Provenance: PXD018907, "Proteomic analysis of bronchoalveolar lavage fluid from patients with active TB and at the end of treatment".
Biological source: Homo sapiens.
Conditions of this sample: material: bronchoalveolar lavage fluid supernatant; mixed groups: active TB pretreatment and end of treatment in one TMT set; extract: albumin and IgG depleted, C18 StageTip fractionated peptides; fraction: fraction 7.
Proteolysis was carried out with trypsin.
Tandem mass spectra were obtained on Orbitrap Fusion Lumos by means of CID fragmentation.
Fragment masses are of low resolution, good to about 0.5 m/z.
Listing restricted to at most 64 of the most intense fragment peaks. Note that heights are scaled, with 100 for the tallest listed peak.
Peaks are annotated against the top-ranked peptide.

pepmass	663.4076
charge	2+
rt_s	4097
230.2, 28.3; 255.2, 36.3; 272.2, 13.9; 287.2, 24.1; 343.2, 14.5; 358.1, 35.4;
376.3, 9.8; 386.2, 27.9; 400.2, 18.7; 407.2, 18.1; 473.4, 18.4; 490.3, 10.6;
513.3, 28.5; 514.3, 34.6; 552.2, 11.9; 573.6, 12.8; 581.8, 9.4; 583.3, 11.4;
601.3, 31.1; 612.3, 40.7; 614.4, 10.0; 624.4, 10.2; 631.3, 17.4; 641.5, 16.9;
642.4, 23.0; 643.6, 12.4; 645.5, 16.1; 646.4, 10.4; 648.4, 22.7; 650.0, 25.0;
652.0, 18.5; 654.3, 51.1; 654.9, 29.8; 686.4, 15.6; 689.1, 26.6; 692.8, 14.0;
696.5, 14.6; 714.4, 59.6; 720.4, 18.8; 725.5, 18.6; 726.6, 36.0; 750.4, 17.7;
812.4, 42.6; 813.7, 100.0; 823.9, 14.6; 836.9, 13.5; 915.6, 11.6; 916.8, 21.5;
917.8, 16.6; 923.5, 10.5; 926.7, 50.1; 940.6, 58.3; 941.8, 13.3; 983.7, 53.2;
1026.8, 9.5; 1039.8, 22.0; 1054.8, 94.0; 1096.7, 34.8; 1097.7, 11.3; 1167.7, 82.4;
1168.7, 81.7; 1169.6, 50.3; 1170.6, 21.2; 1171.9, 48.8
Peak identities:
272.2,y2
287.2,b1
343.2,y3
358.1,a2
386.2,b2
400.2,y4
513.3,y5
514.3,b3
583.3,b4-H2O
601.3,b4
612.3,y6
654.3,precursor-H2O++
696.5,b5-H2O
714.4,b5
725.5,y7
812.4,y8
813.7,b6
923.5,y9-NH3
926.7,b7
940.6,y9
941.8,y9 iso1
983.7,b8
1039.8,y10
1054.8,b9
Proposed peptide: [TMT6plex]-GVQSLVLGAPR
Confidence: very high
Monoisotopic mass: 1324.8030 Da; Matched intensity: 49%; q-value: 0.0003; Species: Homo sapiens; Order not shown by the fragments: P10-R11